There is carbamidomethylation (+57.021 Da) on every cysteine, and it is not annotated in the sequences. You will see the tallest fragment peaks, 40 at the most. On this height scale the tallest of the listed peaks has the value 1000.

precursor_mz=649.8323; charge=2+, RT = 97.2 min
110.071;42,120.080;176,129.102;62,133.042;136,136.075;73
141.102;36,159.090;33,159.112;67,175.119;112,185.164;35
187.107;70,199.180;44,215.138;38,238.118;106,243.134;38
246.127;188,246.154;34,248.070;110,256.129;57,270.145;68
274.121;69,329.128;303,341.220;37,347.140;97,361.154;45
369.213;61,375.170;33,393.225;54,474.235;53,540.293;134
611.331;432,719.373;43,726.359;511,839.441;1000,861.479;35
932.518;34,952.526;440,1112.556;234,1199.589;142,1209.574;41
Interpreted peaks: 175.119: y(1) | 246.154: y(2) | 393.225: y(3) | 540.293: y(4) | 611.331: y(5) | 726.359: y(6) | 839.441: y(7) | 952.526: y(8) | 1112.556: y(9) | 1199.589: y(10) | 187.107: b(2) | 347.140: b(3) | 329.128: b(3)-H2O | 159.112: a(2) | 246.127: int CI-CO | 248.070: int SC | 274.121: int CI | 361.154: int SCI | 474.235: int SCIL | 120.080: imm F | 133.042: imm C(cam)
Interpretation: VSCILDAFFAR
Conf.: almost certain, 99%
Mods: only the fixed ones; Molecular formula: C59H91N15O16S; Mass error: +0.9 ppm; Intensity explained: 83%; Bond coverage: 10 of 10; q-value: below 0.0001; Taxon: Toxoplasma gondii; Residues whose order the peaks leave open: none

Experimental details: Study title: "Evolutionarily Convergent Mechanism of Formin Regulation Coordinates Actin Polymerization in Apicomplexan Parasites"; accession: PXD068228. organism=Toxoplasma gondii ME49. enzyme=trypsin. Mass spectrometer: Orbitrap Eclipse.